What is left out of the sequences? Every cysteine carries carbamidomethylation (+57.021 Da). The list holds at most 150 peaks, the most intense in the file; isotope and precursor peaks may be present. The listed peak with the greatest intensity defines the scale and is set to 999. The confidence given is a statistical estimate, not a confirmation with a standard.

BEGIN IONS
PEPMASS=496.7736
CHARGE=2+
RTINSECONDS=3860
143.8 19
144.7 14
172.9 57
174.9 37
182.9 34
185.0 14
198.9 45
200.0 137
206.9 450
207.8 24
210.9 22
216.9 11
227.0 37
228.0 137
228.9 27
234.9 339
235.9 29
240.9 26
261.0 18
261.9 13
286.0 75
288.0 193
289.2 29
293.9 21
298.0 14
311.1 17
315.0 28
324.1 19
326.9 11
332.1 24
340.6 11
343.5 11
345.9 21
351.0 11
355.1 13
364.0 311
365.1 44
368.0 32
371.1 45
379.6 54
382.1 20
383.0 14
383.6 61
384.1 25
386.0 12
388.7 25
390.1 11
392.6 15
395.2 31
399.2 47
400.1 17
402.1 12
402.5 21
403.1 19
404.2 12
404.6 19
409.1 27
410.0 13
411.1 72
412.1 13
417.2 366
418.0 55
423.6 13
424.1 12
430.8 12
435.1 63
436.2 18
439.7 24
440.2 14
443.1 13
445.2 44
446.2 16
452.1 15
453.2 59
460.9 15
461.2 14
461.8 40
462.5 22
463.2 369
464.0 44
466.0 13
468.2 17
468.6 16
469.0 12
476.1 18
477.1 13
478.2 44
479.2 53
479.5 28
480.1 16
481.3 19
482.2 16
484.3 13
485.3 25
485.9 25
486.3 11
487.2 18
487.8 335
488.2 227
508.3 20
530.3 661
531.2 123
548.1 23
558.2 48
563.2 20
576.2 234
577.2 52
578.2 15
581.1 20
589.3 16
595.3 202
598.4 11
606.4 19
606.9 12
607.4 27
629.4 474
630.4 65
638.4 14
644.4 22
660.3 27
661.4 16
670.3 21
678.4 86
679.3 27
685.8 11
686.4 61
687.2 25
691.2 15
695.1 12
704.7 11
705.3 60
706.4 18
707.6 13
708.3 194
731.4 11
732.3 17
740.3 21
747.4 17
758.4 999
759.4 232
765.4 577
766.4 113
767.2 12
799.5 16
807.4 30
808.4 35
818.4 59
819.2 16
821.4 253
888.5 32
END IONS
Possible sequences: {"SFEVLEIR": "99%"}
Modifications: none | Mass error: -1.2 ppm | Cleavages seen: 6 of 7 | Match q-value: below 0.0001
Peaks accounted for: 288.0: y2+; 417.2: y3+; 530.3: y4+; 629.4: y5+; 758.4: y6+; 234.9: b2+; 364.0: b3+; 463.2: b4+; 576.2: b5+; 705.3: b6+; 818.4: b7+; 399.2: y3-H2O+; 740.3: y6-H2O+; 445.2: b4-H2O+; 558.2: b5-H2O+; 206.9: a2+; 487.8: precursor-H2O++; 365.1: b3+ M+1; 418.0: y3+ M+1; 446.2: b4-H2O+ M+1; 464.0: b4+ M+1; 531.2: y4+ M+1; 577.2: b5+ M+1; 630.4: y5+ M+1; 706.4: b6+ M+1; 759.4: y6+ M+1; 819.2: b7+ M+1

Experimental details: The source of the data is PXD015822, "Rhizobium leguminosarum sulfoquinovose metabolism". Material from Rhizobium cf. leguminosarum was analysed. Experimental condition: material: whole cell lysate; treatment: sulfoquinovose. The enzyme used for digestion was trypsin. Instrument = LTQ Orbitrap Elite; fragmentation = CID. The fragment scans are low resolution (about ±0.5 m/z).